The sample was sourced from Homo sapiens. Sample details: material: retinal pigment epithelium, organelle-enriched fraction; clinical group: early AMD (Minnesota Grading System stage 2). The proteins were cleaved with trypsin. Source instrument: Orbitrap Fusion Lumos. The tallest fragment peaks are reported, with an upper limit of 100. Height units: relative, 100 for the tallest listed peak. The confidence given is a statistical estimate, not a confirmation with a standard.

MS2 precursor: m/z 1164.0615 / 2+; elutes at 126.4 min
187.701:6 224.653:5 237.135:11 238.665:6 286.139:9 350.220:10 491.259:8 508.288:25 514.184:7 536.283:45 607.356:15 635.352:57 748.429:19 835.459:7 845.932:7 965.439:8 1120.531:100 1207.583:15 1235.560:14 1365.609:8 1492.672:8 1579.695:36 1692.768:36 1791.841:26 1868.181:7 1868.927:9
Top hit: GDILHVISQEDPNWWQAYR
P(correct): 90%
Chemical formula: C106H151N29O31
Calculated mass: 2326.1131 Da
Protein match: Protein PALS1 (PALS1, Q8N3R9)
Organism: Homo sapiens
Observed mass: 2326.108 Da
Order not fixed by the main ion series: G1-I3, L4-H5, Q9-E10, P12-R19
Peak assignments: y8 at 1120.53; b6 at 635.35; b5 at 536.28; y12 at 1579.70; y13 at 1692.77; y14 at 1791.84; a5 at 508.29; b7 at 748.43; a6 at 607.36; b11 at 1207.58; y9 at 1235.56; internal HV at 237.14; internal LHV at 350.22; b3 at 286.14; y11 at 1492.67; b8 at 835.46